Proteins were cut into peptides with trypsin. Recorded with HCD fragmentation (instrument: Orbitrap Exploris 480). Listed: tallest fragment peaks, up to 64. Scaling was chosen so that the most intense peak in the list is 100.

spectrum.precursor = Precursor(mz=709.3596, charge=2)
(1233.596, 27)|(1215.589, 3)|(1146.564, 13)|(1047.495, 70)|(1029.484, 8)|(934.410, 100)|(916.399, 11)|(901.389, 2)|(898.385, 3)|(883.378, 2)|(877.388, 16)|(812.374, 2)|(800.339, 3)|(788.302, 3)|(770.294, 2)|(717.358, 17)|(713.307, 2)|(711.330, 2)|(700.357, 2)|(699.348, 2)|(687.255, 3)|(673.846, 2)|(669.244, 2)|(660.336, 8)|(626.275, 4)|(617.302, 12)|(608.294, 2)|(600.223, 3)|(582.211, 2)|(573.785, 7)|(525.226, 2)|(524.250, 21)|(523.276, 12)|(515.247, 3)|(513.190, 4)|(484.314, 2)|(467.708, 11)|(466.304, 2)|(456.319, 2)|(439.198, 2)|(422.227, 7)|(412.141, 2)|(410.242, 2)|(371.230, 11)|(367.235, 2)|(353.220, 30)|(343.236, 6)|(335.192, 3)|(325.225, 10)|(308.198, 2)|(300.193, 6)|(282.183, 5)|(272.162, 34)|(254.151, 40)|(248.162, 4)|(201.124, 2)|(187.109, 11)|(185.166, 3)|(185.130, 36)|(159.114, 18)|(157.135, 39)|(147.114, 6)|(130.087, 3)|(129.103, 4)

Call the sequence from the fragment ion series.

Precursor: m/z 709.3596; charge: 2+; neutral mass: 1416.705 Da.

y series, read from the C-terminus, starting from water plus a proton (19.018):
y1 147.114: +128.096 = K
y2 248.162: +101.048 = T
y3 335.192: +87.030 = S
y4 422.227: +87.035 = S
y5 523.276: +101.049 = T
y6 660.336: +137.060 = H
y7 717.358: +57.022 = G
y8 877.388: +160.030 = C(+57.02)
y9 934.410: +57.022 = G
y10 1047.495: +113.085 = L/I
y11 1146.564: +99.069 = V
y12 1233.596: +87.032 = S
From the last y ion to the whole peptide (MH+): 184.12 = a gap that may be A + L/I (this step gives no order)

b ions: N-terminus first, starting mass one proton (1.007):
b2 185.130: +184.123 = a gap that may be A + L/I (this step gives no order)
b3 272.162: +87.032 = S
b4 371.230: +99.068 = V
b5 484.314: +113.084 = L/I

Together the steps give {184.123}SVLGC(+57.02)GHTSSTK, with each open stretch written as its mass. Each L may be isoleucine.

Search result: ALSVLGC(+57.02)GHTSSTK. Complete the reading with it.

184.123 = AL (calculated 184.121)
Its calculated mass is 1416.703 Da, and the precursor gives 1416.705.

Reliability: confident, 99%
Fragment assignments: 129.103 -> y1-H2O, 130.087 -> y1-NH3, 147.114 -> y1, 157.135 -> a2, 159.114 -> internal-SV-CO, 185.130 -> b2, 187.109 -> internal-SV, 201.124 -> internal-LS, 248.162 -> y2, 254.151 -> b3-H2O, 272.162 -> b3, 282.183 -> internal-LSV-H2O, 300.193 -> internal-LSV, 335.192 -> y3, 343.236 -> a4, 353.220 -> b4-H2O, 371.230 -> b4, 412.141 -> internal-GC(+57.02)GH, 422.227 -> y4, 439.198 -> y8^2, 456.319 -> a5, 466.304 -> b5-H2O, 467.708 -> y9^2, 484.314 -> b5, 515.247 -> y10-H2O^2, 523.276 -> y5, 524.250 -> y10^2, 573.785 -> y11^2, 608.294 -> y12-H2O^2, 617.302 -> y12^2, 660.336 -> y6, 673.846 -> y13^2, 699.348 -> y7-H2O, 700.357 -> parent-H2O^2, 717.358 -> y7, 877.388 -> y8, 916.399 -> y9-H2O, 934.410 -> y9, 1029.484 -> y10-H2O, 1047.495 -> y10, 1146.564 -> y11, 1215.589 -> y12-H2O, 1233.596 -> y12